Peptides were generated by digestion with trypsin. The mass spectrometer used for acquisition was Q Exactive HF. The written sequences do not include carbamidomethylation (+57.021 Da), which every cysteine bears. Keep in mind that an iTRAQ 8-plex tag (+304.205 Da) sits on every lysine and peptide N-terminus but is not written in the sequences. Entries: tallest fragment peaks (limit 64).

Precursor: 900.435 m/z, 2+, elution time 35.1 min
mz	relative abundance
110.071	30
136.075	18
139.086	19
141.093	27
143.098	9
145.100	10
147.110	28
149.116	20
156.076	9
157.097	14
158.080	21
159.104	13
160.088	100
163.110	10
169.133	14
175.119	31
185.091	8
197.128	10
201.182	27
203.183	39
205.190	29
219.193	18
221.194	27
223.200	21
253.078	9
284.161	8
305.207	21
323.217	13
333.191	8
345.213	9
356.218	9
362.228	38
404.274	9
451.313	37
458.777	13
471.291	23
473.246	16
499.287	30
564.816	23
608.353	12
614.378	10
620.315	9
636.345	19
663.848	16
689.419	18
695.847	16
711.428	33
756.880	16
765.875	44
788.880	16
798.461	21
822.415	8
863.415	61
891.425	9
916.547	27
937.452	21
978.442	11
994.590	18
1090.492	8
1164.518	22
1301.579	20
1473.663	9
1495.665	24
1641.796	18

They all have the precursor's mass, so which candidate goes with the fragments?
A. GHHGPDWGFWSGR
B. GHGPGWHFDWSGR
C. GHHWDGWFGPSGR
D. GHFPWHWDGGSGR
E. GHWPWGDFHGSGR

Answer: C
Matched b and y ions by option: 6 for A, 5 for B, 12 for C, 4 for D and 4 for E.

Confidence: firm
Ion assignments:
110.071 → Imm-H
175.119 → y1
362.228 → b1
471.291 → a2
473.246 → y5
499.287 → b2
608.353 → a3
620.315 → y6
636.345 → b3
822.415 → b4
863.415 → y8
891.425 → precursor-H2O²⁺
937.452 → b5
978.442 → y9
1164.518 → y10
1301.579 → y11